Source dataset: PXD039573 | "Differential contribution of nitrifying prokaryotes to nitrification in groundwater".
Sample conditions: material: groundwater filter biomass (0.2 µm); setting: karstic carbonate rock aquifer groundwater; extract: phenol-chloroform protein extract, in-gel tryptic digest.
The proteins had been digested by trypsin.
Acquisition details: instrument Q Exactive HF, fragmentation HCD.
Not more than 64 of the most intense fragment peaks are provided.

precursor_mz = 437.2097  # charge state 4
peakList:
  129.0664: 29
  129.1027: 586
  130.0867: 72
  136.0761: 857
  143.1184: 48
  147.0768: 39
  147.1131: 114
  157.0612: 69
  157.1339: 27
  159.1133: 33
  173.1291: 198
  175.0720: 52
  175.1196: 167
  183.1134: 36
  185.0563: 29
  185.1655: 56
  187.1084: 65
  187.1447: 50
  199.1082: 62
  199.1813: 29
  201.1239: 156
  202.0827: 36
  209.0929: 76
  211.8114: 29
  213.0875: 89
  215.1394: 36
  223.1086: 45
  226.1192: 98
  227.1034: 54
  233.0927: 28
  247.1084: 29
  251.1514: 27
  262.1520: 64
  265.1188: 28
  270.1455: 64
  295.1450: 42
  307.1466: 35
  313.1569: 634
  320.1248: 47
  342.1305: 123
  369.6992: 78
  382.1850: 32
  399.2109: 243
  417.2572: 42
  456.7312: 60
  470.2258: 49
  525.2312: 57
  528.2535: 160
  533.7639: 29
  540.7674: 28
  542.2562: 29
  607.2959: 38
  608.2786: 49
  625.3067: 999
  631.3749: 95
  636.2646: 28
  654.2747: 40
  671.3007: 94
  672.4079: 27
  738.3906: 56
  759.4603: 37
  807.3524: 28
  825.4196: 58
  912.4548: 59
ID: SNKPDEYSSLPEHSR (prob. 99%)
Chemical formula: C73H112N22O28
Theoretical neutral mass: 1744.8016 Da
Explained intensity: 71%
Backbone bonds with an ion: 11 of 14
Precursor neutral mass: 1744.810 Da
Residues the ladder does not order: S1-N2, K3-D5
Assignments:
136.0761	Y immonium
147.0768	internal-SS-CO
157.0612	internal-SS-H2O
173.1291	internal-SL-CO
175.0720	internal-SS
175.1196	y1
183.1134	internal-SL-H2O
185.0563	b2-NH3
199.1082	internal-PE-CO
201.1239	internal-SL
202.0827	b2
209.0929	internal-PE-H2O
213.0875	internal-PD
227.1034	internal-PE
262.1520	y2
313.1569	y5²⁺
342.1305	internal-PDE
369.6992	y6²⁺
382.1850	y3-NH3
399.2109	y3
456.7312	y8²⁺
470.2258	internal-KPDE
525.2312	b5-NH3
528.2535	y4
542.2562	b5
607.2959	y5-H2O
608.2786	y5-NH3
625.3067	y5
654.2747	b6-NH3
671.3007	b6
738.3906	y6
825.4196	y7
912.4548	y8